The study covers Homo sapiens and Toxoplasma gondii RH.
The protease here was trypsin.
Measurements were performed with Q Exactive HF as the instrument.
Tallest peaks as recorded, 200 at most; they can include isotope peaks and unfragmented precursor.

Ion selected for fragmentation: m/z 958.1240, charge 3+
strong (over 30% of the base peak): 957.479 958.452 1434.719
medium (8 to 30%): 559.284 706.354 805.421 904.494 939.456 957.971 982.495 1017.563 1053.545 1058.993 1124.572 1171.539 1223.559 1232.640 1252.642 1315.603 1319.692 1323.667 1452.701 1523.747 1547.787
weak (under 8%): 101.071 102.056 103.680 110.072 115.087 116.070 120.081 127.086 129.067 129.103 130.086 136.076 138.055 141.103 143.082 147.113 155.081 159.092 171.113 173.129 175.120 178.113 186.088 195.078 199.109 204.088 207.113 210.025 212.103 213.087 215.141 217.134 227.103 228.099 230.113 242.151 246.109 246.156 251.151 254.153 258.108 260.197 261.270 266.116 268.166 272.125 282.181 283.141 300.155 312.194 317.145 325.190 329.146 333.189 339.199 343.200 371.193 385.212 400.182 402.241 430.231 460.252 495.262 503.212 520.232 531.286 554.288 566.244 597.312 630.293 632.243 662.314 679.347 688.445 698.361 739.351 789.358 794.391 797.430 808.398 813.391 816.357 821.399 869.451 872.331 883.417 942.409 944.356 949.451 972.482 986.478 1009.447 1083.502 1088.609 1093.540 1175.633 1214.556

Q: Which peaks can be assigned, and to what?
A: 175.120 -> y1 +R, 460.252 -> y4 +GVE, 597.312 -> y5 +H, 698.361 -> y6 +T, 797.430 -> y7 +V, 982.495 -> y9 +NA, 1053.545 -> y10 +A, 1124.572 -> y11 +A, 1252.642 -> y12 +Q, 1323.667 -> y13 +A, 1452.701 -> y14 +E, 1523.747 -> y15 +A, 1171.539 -> y22²⁺, 246.109 -> b3 +SSA, 317.145 -> b4 +A, 430.231 -> b5 +L, 531.286 -> b6 +T, 385.212 -> y3-H2O, 554.288 -> y11-NH3²⁺, 1434.719 -> y14-H2O, 228.099 -> b3-H2O, 739.351 -> b8-H2O, 115.087 -> AA-CO internal, 143.082 -> AA internal, 171.113 -> VA internal, 186.088 -> AN internal, 199.109 -> TP internal, 212.103 -> SAA-H2O internal, 215.141 -> LT internal, 227.103 -> PE internal, 230.113 -> SAA internal, 272.125 -> AEA internal, 300.155 -> VAE internal, 312.194 -> LTP internal, 329.146 -> EAQ internal, 343.200 -> SAAL internal, 371.193 -> VAEA internal, 400.182 -> AEAQ internal, 503.212 -> PEFE internal, 101.071 -> immonium Q, 102.056 -> immonium E, 110.072 -> immonium H, 120.081 -> immonium F

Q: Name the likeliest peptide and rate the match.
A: SSAALTPEFEC[+57.0215]GVAEAQAANAVTHGVER
ID confidence: secure
Other contenders: none

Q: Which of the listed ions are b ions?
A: b3, b4, b5 and b6.